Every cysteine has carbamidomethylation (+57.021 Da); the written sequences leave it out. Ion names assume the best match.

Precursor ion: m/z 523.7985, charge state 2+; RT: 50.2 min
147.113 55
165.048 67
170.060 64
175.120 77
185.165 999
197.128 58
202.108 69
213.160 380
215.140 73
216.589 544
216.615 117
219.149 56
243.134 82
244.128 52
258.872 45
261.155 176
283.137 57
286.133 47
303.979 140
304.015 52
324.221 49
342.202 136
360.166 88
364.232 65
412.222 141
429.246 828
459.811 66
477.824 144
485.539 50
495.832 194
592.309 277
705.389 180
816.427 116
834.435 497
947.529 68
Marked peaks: 147.11 = y1 +K, 261.16 = y2 +N, 429.25 = y4 +PA, 592.31 = y5 +Y, 705.39 = y6 +L, 834.44 = y7 +E, 213.16 = b2 +VI, 342.20 = b3 +E, 244.13 = y2-17, 412.22 = y4-17, 816.43 = y7-18, 185.17 = a2, 215.14 = internal IE-28, 243.13 = internal IE
Matches:
  VIELYPANK (firm)
Calculated mass: 1045.5808 Da
Mass error: +1.6 ppm
Matched intensity: 65%
Cleavages seen: 6 of 8
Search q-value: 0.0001
Source protein: peptidylprolyl isomerase (fkbp4, F8W2D1)
Position in protein: 374-382
Taxon: Danio rerio
Observed mass: 1045.582 Da
Residues the ladder does not order: V1-I2, P6-A7

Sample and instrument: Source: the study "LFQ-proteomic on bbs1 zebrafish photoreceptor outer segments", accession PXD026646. Sample from Danio rerio. The sample: material: photoreceptor outer segments (retina); genotype: bbs1 knockout; time: adult, 5 months; extract: sucrose gradient enriched outer segments. Protease for the digest: trypsin. Mass spectrometer: Q Exactive HF. Fragmentation method: HCD.